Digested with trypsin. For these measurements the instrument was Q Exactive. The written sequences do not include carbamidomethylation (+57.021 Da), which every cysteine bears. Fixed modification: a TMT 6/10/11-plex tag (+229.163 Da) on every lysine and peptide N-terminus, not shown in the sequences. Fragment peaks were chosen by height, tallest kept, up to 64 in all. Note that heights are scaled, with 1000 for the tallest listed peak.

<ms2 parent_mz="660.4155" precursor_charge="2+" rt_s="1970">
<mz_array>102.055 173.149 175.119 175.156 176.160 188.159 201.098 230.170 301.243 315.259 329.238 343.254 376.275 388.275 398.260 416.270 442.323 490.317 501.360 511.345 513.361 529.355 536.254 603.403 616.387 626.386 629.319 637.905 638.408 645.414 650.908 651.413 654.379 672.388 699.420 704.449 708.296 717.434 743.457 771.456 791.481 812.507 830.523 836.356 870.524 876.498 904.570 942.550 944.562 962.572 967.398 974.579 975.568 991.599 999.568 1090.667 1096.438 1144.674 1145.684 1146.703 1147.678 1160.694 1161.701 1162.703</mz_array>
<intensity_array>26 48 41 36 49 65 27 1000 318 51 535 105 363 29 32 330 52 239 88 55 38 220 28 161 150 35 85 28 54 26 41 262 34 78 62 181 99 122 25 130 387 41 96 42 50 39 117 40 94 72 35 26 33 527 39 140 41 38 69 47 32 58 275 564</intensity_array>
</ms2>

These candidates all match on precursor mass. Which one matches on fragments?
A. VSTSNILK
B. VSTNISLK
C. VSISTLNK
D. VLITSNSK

VSISTLNK, listed as C.

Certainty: 99%
Identified fragments: 230.170 intact tag, 301.243 a1, 329.238 b1, 376.275 y1, 388.275 a2, 398.260 b2-H2O, 416.270 b2, 490.317 y2, 501.360 a3, 511.345 b3-H2O, 529.355 b3, 603.403 y3, 616.387 b4, 651.413 precursor-H2O 2+, 699.420 b5-H2O, 704.449 y4, 717.434 b5, 791.481 y5, 812.507 b6-H2O, 830.523 b6, 904.570 y6, 944.562 b7, 974.579 y7-NH3, 991.599 y7